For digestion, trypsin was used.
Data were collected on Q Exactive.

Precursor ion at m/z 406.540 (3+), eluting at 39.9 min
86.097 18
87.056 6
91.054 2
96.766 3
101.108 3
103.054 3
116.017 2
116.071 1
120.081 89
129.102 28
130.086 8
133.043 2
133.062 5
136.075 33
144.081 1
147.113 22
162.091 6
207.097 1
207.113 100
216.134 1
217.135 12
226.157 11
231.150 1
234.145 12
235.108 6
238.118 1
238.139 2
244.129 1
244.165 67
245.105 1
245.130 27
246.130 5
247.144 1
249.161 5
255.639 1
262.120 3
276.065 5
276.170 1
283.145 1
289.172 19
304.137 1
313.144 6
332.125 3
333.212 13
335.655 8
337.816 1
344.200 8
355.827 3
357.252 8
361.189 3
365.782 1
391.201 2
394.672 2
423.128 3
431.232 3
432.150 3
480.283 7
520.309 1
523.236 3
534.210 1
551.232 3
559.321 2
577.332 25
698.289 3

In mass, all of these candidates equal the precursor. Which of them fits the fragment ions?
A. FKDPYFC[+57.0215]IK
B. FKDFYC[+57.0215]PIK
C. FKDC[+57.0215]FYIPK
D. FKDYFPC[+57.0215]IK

C; FKDC[+57.0215]FYIPK.

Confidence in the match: 0.99
Peak identities: 147.113 = y1, 244.165 = y2, 357.252 = y3, 520.309 = y4, 276.170 = b2, 391.201 = b3, 551.232 = b4, 698.289 = b5, 129.102 = y1-H2O, 130.086 = y1-NH3, 226.157 = y2-H2O, 534.210 = b4-NH3, 523.236 = a4, 216.134 = int(KD-CO), 244.129 = int(KD), 276.065 = int(DC[+57.0215]), 86.097 = Imm-L/I, 101.108 = Imm-K, 120.081 = Imm-F, 133.043 = Imm-C(cam), 136.075 = Imm-Y